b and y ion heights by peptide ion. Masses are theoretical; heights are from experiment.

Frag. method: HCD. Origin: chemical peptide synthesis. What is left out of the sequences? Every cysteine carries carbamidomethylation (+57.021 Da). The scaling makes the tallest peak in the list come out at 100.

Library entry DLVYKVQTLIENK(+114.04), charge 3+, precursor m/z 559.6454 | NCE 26
229.118	73	b2
261.156	19	y1
309.166	3	y4++
328.187	17	b3
365.708	1	y5++
375.199	23	y2
474.263	3	b8++
491.250	2	b4
504.241	23	y3
530.805	2	b9++
593.843	10	y9++
617.325	30	y4
619.345	3	b5
675.375	79	y10++
718.413	2	b6
724.909	100	y11++
730.409	9	y5
831.457	11	y6
947.520	10	b8
959.516	3	y7
1058.584	8	y8
1060.604	7	b9
1186.679	2	y9

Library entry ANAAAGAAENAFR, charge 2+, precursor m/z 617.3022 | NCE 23
175.119	7	y1
186.087	47	b2
257.124	90	b3
322.187	9	y2
328.162	69	b4
354.177	16	y6++
393.224	5	y3
399.199	43	b5
453.725	8	y9++
456.220	10	b6
489.244	6	y10++
507.267	12	y4
524.762	16	y11++
527.257	11	b7
581.784	2	y12++
598.294	5	b8
636.310	20	y5
707.347	40	y6
727.337	2	b9
778.384	20	y7
835.406	100	y8
906.443	69	y9
912.417	2	b11
977.480	28	y10
1048.517	11	y11

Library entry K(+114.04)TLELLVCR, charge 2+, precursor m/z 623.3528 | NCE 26
175.119	8	y1
335.150	28	y2
344.193	27	b2
434.218	32	y3
457.277	21	b3
547.302	35	y4
586.320	18	b4
660.386	39	y5
699.404	18	b5
789.429	52	y6
812.488	18	b6
902.513	100	y7
911.556	13	b7
1003.560	35	y8
1071.587	4	b8

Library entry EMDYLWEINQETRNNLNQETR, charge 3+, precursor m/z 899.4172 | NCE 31
175.119	9	y1
261.090	4	b2
276.167	13	y2
376.117	13	b3
405.209	2	y3
533.268	2	y4
539.181	3	b4
572.794	1	y9++
623.318	8	y10++
647.311	3	y5
652.265	3	b5
687.840	3	y11++
751.869	5	y12++
760.395	3	y6
808.890	21	y13++
865.432	33	y14++
874.438	3	y7
929.954	50	y15++
988.481	3	y8
1022.993	100	y16++
1079.535	40	y17++
1161.067	14	y18++
1211.042	2	b19++
1218.581	22	y19++
1284.101	1	y20++
1708.764	1	b13

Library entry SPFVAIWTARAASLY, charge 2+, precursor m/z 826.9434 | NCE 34
182.081	9	y1
185.092	35	b2
295.165	5	y2
332.160	100	b3
431.229	35	b4
502.266	38	b5
565.311	2	b10++
600.830	2	b11++
615.350	8	b6
636.348	2	b12++
679.864	1	b13++
680.373	7	y6
751.410	11	y7
801.429	1	b7
852.457	25	y8
1038.537	66	y9
1129.615	2	b10
1151.621	38	y10
1200.652	1	b11
1222.658	63	y11
1271.690	4	b12
1321.726	19	y12
1358.722	5	b13
1468.795	9	y13
1471.806	1	b14

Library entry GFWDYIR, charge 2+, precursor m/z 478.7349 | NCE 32
175.119	19	y1
205.097	10	b2
288.203	8	y2
376.690	3	y5++
391.176	2	b3
451.266	40	y3
566.293	64	y4
752.373	100	y5

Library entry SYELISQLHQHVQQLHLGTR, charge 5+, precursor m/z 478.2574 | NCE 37
175.119	56	y1
251.103	45	b2
292.169	43	y5++
333.188	72	y3
380.145	15	b3
446.272	100	y4
485.264	29	y12+++
526.304	11	y9++
583.331	89	y5
594.655	26	y15+++
594.833	23	y10++
658.863	11	y11++
696.415	45	y6
727.392	31	y12++
783.934	19	y13++
824.474	37	y7
891.480	14	y15++
952.532	52	y8
1051.601	30	y9
1188.660	35	y10
1316.718	13	y11

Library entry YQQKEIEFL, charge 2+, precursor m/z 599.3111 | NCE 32
132.102	66	y1
279.170	100	y2
292.129	51	b2
420.188	23	b3
460.230	15	b7++
677.325	57	b5
790.409	30	b6
906.493	19	y7
919.452	73	b7
1066.520	13	b8